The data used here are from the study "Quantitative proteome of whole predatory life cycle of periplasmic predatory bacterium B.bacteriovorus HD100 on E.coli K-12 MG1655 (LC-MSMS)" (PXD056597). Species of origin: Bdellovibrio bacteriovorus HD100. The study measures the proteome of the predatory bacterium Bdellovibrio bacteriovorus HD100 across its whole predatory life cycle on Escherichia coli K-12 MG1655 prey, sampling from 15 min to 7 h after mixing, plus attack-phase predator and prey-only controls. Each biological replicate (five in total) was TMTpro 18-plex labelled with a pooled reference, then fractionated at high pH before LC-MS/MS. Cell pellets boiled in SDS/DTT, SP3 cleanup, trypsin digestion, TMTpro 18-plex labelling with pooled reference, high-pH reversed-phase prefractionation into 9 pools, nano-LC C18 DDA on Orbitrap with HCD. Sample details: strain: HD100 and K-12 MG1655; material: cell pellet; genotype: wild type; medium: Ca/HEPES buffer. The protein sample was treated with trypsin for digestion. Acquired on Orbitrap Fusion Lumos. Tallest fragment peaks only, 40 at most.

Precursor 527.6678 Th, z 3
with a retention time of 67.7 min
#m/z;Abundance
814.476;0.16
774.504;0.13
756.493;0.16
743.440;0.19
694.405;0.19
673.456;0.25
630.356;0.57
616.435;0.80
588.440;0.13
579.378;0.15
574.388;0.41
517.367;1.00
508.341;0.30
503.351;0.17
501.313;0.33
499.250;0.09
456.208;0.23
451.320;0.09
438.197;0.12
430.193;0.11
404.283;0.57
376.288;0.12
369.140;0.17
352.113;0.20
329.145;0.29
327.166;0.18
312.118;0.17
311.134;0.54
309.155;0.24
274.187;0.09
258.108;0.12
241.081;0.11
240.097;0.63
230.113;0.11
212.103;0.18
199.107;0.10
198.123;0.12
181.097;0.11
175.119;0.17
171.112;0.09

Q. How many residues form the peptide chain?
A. 10 amino acid residues.

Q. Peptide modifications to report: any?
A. Yes. What should be reported: a TMTpro tag on the N-terminus and a TMTpro tag on K10.

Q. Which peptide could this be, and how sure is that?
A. {"(tmtpro)-VVAVTIDAGK(tmtpro)": "confident, 99%"}

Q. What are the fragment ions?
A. 404.283 [b1]; 574.388 [b3]; 508.341 [y2]; 673.456 [b4]; 694.405 [y4]; 503.351 [b2]; 756.493 [b5-H2O]; 579.378 [y3]; 774.504 [b5]; 376.288 [a1]; 451.320 [y1]

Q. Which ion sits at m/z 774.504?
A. Peak m/z 774.504 -> b5: the first 5 residues (VVAVT), charge 1+.